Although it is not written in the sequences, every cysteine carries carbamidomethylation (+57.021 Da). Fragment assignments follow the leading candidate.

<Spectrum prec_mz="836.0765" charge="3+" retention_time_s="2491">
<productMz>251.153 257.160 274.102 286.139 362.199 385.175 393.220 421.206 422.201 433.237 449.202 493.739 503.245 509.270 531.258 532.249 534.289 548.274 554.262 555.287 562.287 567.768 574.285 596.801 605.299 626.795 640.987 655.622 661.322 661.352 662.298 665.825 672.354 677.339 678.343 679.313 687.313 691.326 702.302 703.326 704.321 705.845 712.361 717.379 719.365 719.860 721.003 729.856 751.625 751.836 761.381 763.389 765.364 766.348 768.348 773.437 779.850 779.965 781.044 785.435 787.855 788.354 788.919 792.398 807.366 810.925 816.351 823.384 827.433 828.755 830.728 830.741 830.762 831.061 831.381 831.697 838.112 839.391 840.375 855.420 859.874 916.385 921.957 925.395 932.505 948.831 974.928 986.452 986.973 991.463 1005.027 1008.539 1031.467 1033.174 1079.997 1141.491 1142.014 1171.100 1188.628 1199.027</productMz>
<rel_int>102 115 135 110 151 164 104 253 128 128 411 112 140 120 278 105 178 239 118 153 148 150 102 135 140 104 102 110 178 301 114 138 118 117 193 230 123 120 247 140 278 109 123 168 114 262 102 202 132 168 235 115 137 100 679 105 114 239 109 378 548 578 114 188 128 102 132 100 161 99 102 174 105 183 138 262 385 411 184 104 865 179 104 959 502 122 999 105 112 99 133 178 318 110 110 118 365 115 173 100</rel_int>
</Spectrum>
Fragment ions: 257.160 y2-H2O | 362.199 y3 | 393.220 b7++ | 672.354 b6 | 678.343 b13-H2O++ | 768.348 y6 | 785.435 b7 | 787.855 y14++ | 788.354 y14++ iso1 | 839.391 y7 | 932.505 b8 | 986.452 y8
Best match: KVDSIELFPASEGFFAYQDSQK
Certainty: fairly confident, 90%
Also possible: -
PTMs: none
Formula: C115H168N26O37
Monoisotopic mass: 2505.2064 Da
Backbone bonds with an ion: 7 of 21
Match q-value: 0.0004
Precursor neutral mass: 2505.208 Da
Order taken from the database: K1-E6, P9-F14, Y17-D19, S20-K22

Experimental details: The biological material was derived from Flavobacterium sp. F52. Sample details: material: whole cells; medium: minimal A medium with glucose. Proteins were digested with trypsin. The data come from Orbitrap Fusion.